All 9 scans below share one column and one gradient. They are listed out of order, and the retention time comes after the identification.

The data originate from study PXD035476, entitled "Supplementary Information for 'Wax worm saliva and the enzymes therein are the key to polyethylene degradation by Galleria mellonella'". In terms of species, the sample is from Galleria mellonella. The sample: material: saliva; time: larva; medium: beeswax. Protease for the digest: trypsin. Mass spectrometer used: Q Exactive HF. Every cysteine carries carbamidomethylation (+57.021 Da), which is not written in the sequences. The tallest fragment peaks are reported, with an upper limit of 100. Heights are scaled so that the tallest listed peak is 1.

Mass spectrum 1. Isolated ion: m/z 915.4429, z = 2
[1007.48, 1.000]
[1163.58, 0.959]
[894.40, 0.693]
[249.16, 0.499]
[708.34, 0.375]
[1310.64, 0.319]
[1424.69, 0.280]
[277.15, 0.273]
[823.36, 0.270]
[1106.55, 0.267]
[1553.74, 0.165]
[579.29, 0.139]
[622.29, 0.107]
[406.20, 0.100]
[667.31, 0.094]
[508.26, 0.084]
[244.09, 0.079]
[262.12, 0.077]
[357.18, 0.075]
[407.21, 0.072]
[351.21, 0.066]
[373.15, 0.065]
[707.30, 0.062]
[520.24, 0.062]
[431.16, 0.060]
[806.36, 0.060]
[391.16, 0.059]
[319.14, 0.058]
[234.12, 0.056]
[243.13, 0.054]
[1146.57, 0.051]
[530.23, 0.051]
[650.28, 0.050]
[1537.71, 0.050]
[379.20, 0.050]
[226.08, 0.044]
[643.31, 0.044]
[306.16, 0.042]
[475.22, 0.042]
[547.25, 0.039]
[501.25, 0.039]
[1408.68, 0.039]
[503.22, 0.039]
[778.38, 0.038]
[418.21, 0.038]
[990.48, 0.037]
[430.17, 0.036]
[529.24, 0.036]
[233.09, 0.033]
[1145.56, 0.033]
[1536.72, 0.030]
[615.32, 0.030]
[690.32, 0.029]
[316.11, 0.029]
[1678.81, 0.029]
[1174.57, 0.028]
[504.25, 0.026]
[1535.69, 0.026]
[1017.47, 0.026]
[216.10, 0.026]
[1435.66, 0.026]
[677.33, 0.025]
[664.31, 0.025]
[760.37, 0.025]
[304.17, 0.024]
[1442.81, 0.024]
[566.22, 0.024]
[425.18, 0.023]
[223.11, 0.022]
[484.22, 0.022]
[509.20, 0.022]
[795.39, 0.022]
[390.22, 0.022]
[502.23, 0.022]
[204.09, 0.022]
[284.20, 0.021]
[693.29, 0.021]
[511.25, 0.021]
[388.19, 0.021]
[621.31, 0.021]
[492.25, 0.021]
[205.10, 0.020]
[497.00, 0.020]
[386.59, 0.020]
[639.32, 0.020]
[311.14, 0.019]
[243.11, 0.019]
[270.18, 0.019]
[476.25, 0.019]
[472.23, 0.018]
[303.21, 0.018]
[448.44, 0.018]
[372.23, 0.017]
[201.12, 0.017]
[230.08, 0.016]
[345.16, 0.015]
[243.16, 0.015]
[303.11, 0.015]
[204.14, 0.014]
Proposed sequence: YLENFGVIADEATTMR [99%]
Fragment ions:
* 1007.48 = y9
* 1163.58 = y11
* 894.40 = y8
* 249.16 = a2
* 708.34 = y6
* 1310.64 = y12
* 1424.69 = y13
* 277.15 = b2
* 823.36 = y7
* 1106.55 = y10
* 1553.74 = y14
* 579.29 = y5
* 406.20 = b3
* 667.31 = b5
* 508.26 = y4
* 244.09 = int(EN)
* 262.12 = int(NF)
* 357.18 = int(LEN)
* 407.21 = y3
* 373.15 = int(ENF-H2O)
* 707.30 = b6-NH3
* 520.24 = b4
* 391.16 = int(ENF)
* 319.14 = int(NFG)
* 234.12 = int(NF-CO)
* 243.13 = int(LE)
* 650.28 = b5-NH3
* 226.08 = int(EN-H2O)
* 306.16 = y2
* 503.22 = b4-NH3
* 418.21 = int(NFGV)
* 1145.56 = y11-H2O
* 690.32 = y6-H2O
* 316.11 = int(ADE)
* 504.25 = y9^2
* 216.10 = int(EN-CO)
* 304.17 = int(FGV)
* 502.23 = b4-H2O
* 284.20 = int(VIA)
* 492.25 = a4
* 205.10 = int(FG)
* 639.32 = a5
* 270.18 = int(GVI)
Eluted at 55.2 min

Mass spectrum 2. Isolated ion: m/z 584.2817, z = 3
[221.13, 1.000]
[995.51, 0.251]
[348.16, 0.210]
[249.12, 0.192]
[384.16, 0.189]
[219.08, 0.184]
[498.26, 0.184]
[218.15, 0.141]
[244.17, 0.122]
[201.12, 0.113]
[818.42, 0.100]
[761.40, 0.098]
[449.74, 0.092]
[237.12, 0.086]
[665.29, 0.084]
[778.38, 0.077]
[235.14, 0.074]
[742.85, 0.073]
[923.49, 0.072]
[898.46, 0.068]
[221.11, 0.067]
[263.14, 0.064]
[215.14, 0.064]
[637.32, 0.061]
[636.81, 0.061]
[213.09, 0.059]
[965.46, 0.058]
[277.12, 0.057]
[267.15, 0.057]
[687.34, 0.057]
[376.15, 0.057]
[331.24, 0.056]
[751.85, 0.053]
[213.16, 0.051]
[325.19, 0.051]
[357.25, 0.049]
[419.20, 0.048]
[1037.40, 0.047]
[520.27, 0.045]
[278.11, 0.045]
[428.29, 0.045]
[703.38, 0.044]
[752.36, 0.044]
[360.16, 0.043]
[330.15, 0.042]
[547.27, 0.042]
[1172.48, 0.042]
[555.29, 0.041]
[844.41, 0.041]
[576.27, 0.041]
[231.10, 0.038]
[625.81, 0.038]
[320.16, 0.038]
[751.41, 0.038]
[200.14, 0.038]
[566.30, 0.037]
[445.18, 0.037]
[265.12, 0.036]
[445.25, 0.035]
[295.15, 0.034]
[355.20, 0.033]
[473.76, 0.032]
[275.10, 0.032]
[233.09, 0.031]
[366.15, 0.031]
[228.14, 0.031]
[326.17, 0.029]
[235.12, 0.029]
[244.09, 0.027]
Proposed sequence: TFETYNPHDESVIAK [99%]
Fragment ions:
* 221.13 = a2
* 995.51 = y9
* 249.12 = b2
* 498.26 = y9^2
* 218.15 = y2
* 201.12 = y2-NH3
* 761.40 = y7
* 449.74 = y8^2
* 237.12 = int(TY-CO)
* 665.29 = int(PHDESV)
* 742.85 = y13-H2O^2
* 898.46 = y8
* 637.32 = y11^2+i
* 636.81 = y11^2
* 213.09 = int(ET-H2O)
* 277.12 = int(FE)
* 687.34 = y12^2
* 331.24 = y3
* 751.85 = y13^2
* 213.16 = int(VI)
* 278.11 = int(YN)
* 360.16 = b3-H2O
* 555.29 = y10^2
* 231.10 = int(ET)
* 200.14 = y2-H2O
* 265.12 = int(TY)
Eluted at 25.6 min

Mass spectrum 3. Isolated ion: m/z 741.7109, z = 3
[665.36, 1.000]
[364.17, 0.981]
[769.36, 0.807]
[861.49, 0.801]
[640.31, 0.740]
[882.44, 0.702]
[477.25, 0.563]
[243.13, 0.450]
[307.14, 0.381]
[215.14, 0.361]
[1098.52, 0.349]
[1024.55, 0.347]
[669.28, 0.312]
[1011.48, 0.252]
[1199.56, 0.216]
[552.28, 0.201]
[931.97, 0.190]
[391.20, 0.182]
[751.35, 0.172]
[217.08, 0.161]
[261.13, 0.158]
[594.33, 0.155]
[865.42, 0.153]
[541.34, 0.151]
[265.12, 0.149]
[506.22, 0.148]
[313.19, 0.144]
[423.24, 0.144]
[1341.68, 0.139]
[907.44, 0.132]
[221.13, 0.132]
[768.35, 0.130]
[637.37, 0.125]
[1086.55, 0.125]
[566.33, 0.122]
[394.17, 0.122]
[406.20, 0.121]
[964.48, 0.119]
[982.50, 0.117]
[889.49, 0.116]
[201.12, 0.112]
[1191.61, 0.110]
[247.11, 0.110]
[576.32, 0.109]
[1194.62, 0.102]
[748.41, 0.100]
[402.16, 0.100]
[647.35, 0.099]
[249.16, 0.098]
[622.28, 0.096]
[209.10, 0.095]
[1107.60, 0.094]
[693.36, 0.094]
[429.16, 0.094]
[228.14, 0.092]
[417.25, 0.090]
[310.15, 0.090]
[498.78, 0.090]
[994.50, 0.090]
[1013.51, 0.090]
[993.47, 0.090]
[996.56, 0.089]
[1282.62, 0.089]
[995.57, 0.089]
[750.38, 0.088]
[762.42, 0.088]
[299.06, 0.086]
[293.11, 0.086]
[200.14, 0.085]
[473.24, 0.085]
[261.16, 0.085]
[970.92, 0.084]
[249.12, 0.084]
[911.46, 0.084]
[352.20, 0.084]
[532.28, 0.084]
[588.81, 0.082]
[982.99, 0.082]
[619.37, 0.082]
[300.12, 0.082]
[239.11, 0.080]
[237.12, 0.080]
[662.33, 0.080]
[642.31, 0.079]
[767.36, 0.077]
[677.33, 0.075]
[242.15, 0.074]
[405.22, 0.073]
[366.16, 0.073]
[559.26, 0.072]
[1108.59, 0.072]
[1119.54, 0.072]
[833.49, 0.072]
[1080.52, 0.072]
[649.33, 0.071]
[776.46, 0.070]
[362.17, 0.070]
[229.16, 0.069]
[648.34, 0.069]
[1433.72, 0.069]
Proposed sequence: LEITHAPVYTSELEYIGCK [99%]
Fragment ions:
* 665.36 = b6
* 364.17 = y3
* 769.36 = y6
* 861.49 = b8
* 640.31 = y5
* 882.44 = y7
* 477.25 = y4
* 243.13 = b2
* 307.14 = y2
* 215.14 = a2
* 1098.52 = y9
* 1024.55 = b9
* 1011.48 = y8
* 1199.56 = y10
* 751.35 = y6-H2O
* 217.08 = int(SE)
* 865.42 = y7-NH3
* 265.12 = int(YT)
* 423.24 = int(ITHA)
* 1341.68 = b12
* 637.37 = a6
* 406.20 = int(LEY)
* 247.11 = int(YT-H2O)
* 576.32 = b5-H2O
* 1194.62 = b11-H2O
* 647.35 = b6-H2O
* 209.10 = int(HA)
* 310.15 = int(THA)
* 993.47 = y8-H2O
* 996.56 = a9
* 762.42 = b7
* 293.11 = int(EY)
* 352.20 = int(ITH)
* 239.11 = int(TH)
* 237.12 = int(YT-CO)
* 662.33 = b12-H2O^2
* 405.22 = int(HAPV)
* 833.49 = a8
Eluted at 47.5 min

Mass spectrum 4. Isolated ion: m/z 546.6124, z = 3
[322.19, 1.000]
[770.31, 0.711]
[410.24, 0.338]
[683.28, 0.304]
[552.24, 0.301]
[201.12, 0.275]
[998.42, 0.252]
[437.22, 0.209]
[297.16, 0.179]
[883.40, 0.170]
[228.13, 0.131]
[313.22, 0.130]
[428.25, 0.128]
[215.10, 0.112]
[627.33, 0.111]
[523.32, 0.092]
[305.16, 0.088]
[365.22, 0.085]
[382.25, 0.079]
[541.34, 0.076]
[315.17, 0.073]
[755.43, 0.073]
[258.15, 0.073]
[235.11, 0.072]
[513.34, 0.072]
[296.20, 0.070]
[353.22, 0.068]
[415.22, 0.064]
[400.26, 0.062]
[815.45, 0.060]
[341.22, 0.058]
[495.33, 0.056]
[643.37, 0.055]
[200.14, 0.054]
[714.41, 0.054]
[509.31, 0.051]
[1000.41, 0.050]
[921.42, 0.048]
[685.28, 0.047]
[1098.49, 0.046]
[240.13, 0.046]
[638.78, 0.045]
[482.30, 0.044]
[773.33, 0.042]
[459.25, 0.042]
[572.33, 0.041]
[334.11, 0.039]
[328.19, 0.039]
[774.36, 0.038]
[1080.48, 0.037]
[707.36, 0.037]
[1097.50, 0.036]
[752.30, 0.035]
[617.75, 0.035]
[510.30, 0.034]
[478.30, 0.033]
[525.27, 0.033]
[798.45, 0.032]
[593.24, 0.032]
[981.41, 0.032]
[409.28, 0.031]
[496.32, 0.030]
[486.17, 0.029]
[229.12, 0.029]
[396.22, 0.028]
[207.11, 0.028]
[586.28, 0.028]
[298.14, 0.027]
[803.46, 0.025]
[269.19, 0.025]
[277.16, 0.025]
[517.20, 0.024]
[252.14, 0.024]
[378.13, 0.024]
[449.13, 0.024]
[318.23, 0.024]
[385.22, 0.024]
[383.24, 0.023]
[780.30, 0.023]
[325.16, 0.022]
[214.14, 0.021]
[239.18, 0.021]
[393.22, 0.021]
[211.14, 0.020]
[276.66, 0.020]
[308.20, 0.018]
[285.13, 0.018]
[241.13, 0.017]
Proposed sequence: LGGISIVDLSMDDFR [99%]
Fragment ions:
* 322.19 = y2
* 770.31 = y6
* 410.24 = b5-H2O
* 683.28 = y5
* 552.24 = y4
* 201.12 = int(IS)
* 998.42 = y8
* 437.22 = y3
* 883.40 = y7
* 228.13 = b3
* 313.22 = a4
* 428.25 = b5
* 215.10 = int(VD)
* 523.32 = b6-H2O
* 305.16 = y2-NH3
* 541.34 = b6
* 315.17 = int(GGIS)
* 755.43 = b8
* 258.15 = int(GIS)
* 513.34 = a6
* 415.22 = int(SIVD)
* 400.26 = a5
* 341.22 = b4
* 200.14 = a3
* 240.13 = int(GIS-H2O)
* 334.11 = int(SMD)
* 328.19 = int(IVD)
* 1080.48 = y9-NH3
* 1097.50 = y9
* 981.41 = y8-NH3
* 229.12 = int(DL)
* 378.13 = int(DDF)
Eluted at 66.3 min

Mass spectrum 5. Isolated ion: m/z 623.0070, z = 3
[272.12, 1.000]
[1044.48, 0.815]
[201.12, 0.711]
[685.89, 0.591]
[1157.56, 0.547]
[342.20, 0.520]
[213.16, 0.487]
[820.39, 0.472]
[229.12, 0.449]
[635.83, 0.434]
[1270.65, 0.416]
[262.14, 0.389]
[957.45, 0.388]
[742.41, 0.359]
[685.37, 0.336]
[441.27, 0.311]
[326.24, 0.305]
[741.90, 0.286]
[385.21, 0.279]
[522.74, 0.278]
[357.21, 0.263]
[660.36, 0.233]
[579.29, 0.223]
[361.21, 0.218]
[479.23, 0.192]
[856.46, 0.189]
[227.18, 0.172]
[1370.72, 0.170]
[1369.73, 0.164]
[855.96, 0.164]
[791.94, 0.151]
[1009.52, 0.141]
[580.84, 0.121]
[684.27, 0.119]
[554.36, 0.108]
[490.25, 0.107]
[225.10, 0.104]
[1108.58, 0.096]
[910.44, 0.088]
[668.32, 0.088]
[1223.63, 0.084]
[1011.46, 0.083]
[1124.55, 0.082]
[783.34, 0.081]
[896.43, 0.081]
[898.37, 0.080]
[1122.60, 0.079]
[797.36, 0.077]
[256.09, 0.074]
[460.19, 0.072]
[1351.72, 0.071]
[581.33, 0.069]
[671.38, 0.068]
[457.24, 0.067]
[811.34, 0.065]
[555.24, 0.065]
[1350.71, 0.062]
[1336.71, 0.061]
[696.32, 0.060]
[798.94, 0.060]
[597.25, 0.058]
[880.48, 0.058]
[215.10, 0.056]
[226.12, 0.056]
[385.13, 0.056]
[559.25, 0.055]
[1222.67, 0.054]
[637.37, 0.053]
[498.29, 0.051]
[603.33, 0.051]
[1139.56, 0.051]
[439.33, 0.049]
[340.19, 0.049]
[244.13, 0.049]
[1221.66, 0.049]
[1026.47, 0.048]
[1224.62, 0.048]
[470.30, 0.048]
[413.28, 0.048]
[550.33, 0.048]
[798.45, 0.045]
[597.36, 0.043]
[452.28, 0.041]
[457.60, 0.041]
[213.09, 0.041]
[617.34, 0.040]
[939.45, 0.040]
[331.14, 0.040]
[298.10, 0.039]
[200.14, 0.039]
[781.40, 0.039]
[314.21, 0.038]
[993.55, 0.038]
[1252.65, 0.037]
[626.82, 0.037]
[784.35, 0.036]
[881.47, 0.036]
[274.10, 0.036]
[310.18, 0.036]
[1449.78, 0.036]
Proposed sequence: GVDIIVLLSHCGLEVDK [99%]
Fragment ions:
* 272.12 = b3
* 1044.48 = y9
* 201.12 = int(LS)
* 1157.56 = y10
* 342.20 = int(DII)
* 213.16 = int(IV)
* 820.39 = y7
* 229.12 = int(DI)
* 635.83 = y11^2
* 1270.65 = y11
* 262.14 = y2
* 957.45 = y8
* 742.41 = y13^2+i
* 685.37 = y12^2
* 441.27 = int(VDII)
* 326.24 = int(IIV)
* 741.90 = y13^2
* 385.21 = b4
* 522.74 = y9^2
* 357.21 = a4
* 660.36 = y6
* 579.29 = y10^2
* 361.21 = y3
* 479.23 = y8^2
* 856.46 = y15^2+i
* 227.18 = int(II)
* 1370.72 = y12+i
* 1369.73 = y12
* 855.96 = y15^2
* 490.25 = y4
* 225.10 = int(SH)
* 460.19 = int(CGLE)
* 1351.72 = y12-H2O
* 798.94 = y14^2+i
* 215.10 = int(VD)
* 385.13 = int(SHC)
* 498.29 = b5
* 603.33 = y5
* 1139.56 = y10-H2O
* 439.33 = int(IIVL)
* 244.13 = a3
* 1026.47 = y9-H2O
* 470.30 = a5
* 413.28 = int(VLLS)
* 798.45 = y14^2
* 597.36 = b6
* 331.14 = int(CGL)
* 298.10 = int(HC)
* 314.21 = int(LLS)
* 1252.65 = y11-H2O
* 626.82 = y11-H2O^2
Eluted at 61.5 min

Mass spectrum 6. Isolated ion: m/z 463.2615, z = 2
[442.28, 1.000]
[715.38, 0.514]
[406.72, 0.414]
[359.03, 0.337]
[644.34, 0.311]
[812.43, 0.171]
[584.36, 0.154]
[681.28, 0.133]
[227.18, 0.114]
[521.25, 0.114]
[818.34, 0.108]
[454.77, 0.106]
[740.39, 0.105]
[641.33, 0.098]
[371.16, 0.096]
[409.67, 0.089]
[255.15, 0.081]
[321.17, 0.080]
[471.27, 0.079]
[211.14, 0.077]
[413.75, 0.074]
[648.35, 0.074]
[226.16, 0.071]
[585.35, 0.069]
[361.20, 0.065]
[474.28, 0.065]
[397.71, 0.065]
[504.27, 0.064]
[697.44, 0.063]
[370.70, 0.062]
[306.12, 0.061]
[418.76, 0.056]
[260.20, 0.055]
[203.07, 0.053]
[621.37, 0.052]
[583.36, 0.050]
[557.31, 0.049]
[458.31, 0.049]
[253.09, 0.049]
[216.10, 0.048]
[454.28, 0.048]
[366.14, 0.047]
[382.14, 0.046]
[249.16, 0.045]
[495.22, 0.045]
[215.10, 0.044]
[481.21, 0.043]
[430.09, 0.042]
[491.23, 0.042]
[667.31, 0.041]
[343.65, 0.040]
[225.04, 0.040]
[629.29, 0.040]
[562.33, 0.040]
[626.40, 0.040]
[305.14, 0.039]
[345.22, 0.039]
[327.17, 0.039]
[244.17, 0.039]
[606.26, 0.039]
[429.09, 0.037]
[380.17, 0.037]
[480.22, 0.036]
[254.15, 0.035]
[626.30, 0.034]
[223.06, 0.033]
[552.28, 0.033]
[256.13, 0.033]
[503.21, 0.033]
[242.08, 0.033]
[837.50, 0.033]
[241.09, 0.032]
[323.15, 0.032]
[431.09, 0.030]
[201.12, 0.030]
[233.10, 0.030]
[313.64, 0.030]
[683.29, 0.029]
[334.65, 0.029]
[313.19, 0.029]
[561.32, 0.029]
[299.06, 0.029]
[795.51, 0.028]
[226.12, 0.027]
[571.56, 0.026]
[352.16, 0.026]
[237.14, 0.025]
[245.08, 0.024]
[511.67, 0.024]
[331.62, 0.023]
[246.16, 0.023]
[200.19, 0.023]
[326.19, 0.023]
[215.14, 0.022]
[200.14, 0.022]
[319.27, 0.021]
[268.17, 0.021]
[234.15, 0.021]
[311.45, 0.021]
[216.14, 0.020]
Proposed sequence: LPASDPAVR [99%]
Fragment ions:
* 442.28 = y4
* 715.38 = y7
* 406.72 = y8^2
* 644.34 = y6
* 812.43 = y8
* 371.16 = int(PASD)
* 211.14 = b2
* 397.71 = y8-H2O^2
* 345.22 = y3
* 256.13 = int(PAS)
* 268.17 = int(PAV)
Eluted at 10.6 min

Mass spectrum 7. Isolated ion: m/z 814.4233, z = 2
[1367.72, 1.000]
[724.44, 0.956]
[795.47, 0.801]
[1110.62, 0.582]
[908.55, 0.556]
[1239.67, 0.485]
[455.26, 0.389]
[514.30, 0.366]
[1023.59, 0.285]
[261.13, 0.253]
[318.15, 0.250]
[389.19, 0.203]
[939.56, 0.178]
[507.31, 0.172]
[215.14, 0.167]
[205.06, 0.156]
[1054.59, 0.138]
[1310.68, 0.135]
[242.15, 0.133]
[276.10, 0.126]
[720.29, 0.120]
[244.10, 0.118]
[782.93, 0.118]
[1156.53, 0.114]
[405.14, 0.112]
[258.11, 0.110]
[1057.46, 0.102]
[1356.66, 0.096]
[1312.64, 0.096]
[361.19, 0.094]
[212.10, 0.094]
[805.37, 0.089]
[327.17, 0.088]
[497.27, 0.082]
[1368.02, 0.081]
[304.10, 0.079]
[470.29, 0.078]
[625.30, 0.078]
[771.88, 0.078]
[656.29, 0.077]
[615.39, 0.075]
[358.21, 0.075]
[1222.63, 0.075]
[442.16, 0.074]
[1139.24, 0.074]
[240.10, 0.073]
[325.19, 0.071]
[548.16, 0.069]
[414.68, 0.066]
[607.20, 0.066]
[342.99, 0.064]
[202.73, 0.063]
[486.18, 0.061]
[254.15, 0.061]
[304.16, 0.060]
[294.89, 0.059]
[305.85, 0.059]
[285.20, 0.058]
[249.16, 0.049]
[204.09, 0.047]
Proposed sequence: IM[+15.9949]GAESDIAPLPIER [99%]
Fragment ions:
* 1367.72 = y13
* 724.44 = y6
* 795.47 = y7
* 1110.62 = y10
* 908.55 = y8
* 1239.67 = y11
* 514.30 = y4
* 1023.59 = y9
* 261.13 = b2
* 318.15 = b3
* 389.19 = b4
* 205.06 = int(M[+15.9949]G)
* 1310.68 = y12
* 276.10 = int(M[+15.9949]GA)
* 720.29 = b7
* 405.14 = int(M[+15.9949]GAE)
* 258.11 = int(GAE)
* 361.19 = a4
* 497.27 = y4-NH3
* 656.29 = b7-CH4SO
* 1222.63 = y11-NH3
* 240.10 = int(GAE-H2O)
* 325.19 = b4-CH4SO
* 254.15 = b3-CH4SO
* 304.16 = y2
Eluted at 38.9 min

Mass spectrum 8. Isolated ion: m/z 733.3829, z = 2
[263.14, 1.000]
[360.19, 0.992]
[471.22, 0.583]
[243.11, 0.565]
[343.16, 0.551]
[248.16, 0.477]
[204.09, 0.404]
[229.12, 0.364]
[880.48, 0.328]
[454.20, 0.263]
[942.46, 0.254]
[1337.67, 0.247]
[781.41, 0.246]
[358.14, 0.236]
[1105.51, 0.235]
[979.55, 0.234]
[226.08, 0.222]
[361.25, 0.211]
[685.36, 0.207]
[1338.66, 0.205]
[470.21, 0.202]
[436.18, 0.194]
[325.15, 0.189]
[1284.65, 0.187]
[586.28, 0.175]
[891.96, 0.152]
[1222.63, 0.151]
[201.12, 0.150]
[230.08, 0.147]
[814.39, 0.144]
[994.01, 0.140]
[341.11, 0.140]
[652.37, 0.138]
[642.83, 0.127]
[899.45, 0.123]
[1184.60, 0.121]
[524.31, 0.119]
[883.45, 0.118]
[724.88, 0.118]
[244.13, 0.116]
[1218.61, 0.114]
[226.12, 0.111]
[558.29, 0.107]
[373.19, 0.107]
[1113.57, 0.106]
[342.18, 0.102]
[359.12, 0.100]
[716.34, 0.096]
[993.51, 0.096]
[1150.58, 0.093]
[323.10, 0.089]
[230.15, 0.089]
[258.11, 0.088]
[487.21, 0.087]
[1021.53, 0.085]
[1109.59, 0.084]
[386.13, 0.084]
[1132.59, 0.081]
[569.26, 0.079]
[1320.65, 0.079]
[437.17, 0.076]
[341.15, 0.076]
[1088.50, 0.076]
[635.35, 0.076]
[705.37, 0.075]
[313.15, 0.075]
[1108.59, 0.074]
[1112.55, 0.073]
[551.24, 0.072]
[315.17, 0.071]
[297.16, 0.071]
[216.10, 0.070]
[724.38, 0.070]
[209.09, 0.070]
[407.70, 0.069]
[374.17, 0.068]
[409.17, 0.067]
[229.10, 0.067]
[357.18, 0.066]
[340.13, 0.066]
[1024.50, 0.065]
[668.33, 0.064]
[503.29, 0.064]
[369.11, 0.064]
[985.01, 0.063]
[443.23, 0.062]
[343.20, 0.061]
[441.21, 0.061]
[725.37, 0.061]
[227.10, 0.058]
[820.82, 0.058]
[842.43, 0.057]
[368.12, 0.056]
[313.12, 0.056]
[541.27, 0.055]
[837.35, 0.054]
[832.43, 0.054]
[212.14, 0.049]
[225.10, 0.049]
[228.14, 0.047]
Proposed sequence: KDNEVVEQYLTK [99%]
Fragment ions:
* 343.16 = int(NEV)
* 248.16 = y2
* 880.48 = y7
* 942.46 = b8
* 1337.67 = y11
* 781.41 = y6
* 1105.51 = b9
* 979.55 = y8
* 361.25 = y3
* 685.36 = b6
* 325.15 = int(NEV-H2O)
* 586.28 = b5
* 1222.63 = y10
* 814.39 = b7
* 341.11 = int(DNE-H2O)
* 652.37 = y5
* 524.31 = y4
* 724.88 = precursor-NH3^2
* 244.13 = b2
* 1218.61 = b10
* 226.12 = b2-H2O
* 558.29 = a5
* 359.12 = int(DNE)
* 230.15 = y2-H2O
* 487.21 = b4
* 1109.59 = y9+i
* 569.26 = b5-NH3
* 1320.65 = y11-NH3
* 341.15 = b3-NH3
* 1088.50 = b9-NH3
* 635.35 = y5-NH3
* 1108.59 = y9
* 724.38 = precursor-H2O^2
* 407.70 = b7^2
* 357.18 = int(VEQ)
* 668.33 = b6-NH3
* 227.10 = b2-NH3
Eluted at 24.2 min

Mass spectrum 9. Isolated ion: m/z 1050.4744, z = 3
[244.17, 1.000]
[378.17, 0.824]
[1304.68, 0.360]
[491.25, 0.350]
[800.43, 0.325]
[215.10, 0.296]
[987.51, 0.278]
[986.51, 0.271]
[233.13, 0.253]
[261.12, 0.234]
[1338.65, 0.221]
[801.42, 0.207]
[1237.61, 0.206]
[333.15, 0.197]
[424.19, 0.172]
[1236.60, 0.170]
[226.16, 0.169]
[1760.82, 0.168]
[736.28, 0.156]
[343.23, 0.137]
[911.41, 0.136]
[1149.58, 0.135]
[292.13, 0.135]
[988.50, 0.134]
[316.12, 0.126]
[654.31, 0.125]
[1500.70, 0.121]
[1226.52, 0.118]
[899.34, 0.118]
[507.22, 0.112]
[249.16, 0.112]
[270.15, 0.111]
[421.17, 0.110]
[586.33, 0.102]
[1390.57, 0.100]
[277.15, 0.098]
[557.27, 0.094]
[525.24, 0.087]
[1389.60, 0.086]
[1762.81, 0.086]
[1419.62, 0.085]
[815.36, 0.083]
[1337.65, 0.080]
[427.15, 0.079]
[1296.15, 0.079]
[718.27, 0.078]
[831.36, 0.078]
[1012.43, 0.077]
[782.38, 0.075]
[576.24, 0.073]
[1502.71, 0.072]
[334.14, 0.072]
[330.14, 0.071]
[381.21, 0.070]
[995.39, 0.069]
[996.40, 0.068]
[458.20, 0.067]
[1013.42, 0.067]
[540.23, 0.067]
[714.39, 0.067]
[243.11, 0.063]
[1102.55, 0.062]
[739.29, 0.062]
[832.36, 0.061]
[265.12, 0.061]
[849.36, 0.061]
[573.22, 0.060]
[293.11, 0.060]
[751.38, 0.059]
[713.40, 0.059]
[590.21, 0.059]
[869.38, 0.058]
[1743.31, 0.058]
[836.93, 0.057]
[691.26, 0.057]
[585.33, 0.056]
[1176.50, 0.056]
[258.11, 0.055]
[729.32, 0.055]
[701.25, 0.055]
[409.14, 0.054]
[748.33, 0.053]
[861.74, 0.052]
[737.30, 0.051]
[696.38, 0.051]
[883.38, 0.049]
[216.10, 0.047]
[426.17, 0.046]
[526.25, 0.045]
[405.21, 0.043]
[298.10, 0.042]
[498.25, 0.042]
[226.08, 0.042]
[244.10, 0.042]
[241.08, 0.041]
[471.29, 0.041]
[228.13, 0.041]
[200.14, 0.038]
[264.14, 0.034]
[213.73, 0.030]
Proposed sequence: DVYIYQEGEEYPYYTSYWSQNQVPK [99%]
Fragment ions:
* 244.17 = y2
* 378.17 = b3
* 491.25 = b4
* 800.43 = y7
* 215.10 = b2
* 987.51 = y8+i
* 986.51 = y8
* 1237.61 = y10+i
* 424.19 = int(YPY)
* 1236.60 = y10
* 226.16 = y2-H2O
* 1760.82 = y14
* 343.23 = y3
* 911.41 = b7
* 1149.58 = y9
* 654.31 = b5
* 1500.70 = y12
* 1226.52 = b10
* 421.17 = int(YQE)
* 525.24 = int(PYYT)
* 1389.60 = b11
* 1337.65 = y11
* 782.38 = b6
* 330.14 = int(SQN)
* 458.20 = int(SQNQ)
* 713.40 = y6
* 585.33 = y5
* 405.21 = int(IYQ)
* 471.29 = y4
Eluted at 64.3 min